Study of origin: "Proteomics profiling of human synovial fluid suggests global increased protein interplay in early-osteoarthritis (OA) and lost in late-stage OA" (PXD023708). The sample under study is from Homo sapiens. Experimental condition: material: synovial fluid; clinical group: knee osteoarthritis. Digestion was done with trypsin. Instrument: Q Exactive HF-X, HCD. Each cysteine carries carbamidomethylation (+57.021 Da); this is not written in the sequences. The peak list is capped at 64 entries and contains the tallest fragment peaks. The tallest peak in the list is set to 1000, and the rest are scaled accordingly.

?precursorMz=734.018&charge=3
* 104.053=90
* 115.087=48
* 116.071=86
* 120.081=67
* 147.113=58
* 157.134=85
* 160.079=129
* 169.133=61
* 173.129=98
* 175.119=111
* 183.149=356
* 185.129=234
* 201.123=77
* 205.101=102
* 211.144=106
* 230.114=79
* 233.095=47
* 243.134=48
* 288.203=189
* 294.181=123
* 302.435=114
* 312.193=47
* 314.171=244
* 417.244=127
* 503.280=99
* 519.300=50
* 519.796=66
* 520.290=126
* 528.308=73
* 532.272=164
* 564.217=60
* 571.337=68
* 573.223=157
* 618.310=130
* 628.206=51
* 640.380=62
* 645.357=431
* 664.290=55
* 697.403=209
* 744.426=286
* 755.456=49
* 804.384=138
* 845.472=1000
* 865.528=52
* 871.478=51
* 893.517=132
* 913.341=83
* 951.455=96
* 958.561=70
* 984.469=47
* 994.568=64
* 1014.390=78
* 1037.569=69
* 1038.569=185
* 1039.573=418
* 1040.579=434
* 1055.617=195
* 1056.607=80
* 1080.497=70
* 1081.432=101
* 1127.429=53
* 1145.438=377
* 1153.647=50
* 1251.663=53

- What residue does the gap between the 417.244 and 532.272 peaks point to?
  The gap comes to 115.028. The residue that fits is aspartate (D), residue mass 115.027.

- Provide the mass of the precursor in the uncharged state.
  2199.032 Da; that is (m/z − 1.00728) times 3.

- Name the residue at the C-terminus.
  Arginine [R].

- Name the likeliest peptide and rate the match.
  MTDGLHNM(+15.99)GGDPITVIDEIR
Estimated confidence: confident, 98%

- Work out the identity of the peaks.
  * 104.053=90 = M immonium
* 115.087=48 = ?
* 116.071=86 = ?
* 120.081=67 = ?
* 147.113=58 = ?
* 157.134=85 = ?
* 160.079=129 = ?
* 169.133=61 = ?
* 173.129=98 = internal TV-CO
* 175.119=111 = y1
* 183.149=356 = internal PI-CO
* 185.129=234 = ?
* 201.123=77 = internal TV
* 205.101=102 = a2
* 211.144=106 = internal PI
* 230.114=79 = ?
* 233.095=47 = b2
* 243.134=48 = internal EI
* 288.203=189 = y2
* 294.181=123 = internal PIT-H2O
* 302.435=114 = ?
* 312.193=47 = internal PIT
* 314.171=244 = ?
* 417.244=127 = y3
* 503.280=99 = ?
* 519.300=50 = y9-H2O++
* 519.796=66 = y9-NH3++
* 520.290=126 = ?
* 528.308=73 = y9++
* 532.272=164 = y4
* 564.217=60 = b11-H2O++
* 571.337=68 = ?
* 573.223=157 = b11++
* 618.310=130 = y17+++
* 628.206=51 = ?
* 640.380=62 = ?
* 645.357=431 = y5
* 664.290=55 = ?
* 697.403=209 = ?
* 744.426=286 = y6
* 755.456=49 = ?
* 804.384=138 = ?
* 845.472=1000 = y7
* 865.528=52 = ?
* 871.478=51 = ?
* 893.517=132 = ?
* 913.341=83 = ?
* 951.455=96 = ?
* 958.561=70 = y8
* 984.469=47 = y18++
* 994.568=64 = ?
* 1014.390=78 = ?
* 1037.569=69 = ?
* 1038.569=185 = ?
* 1039.573=418 = ?
* 1040.579=434 = ?
* 1055.617=195 = y9
* 1056.607=80 = ?
* 1080.497=70 = ?
* 1081.432=101 = b11-CH4SO
* 1127.429=53 = b11-H2O
* 1145.438=377 = b11
* 1153.647=50 = ?
* 1251.663=53 = ?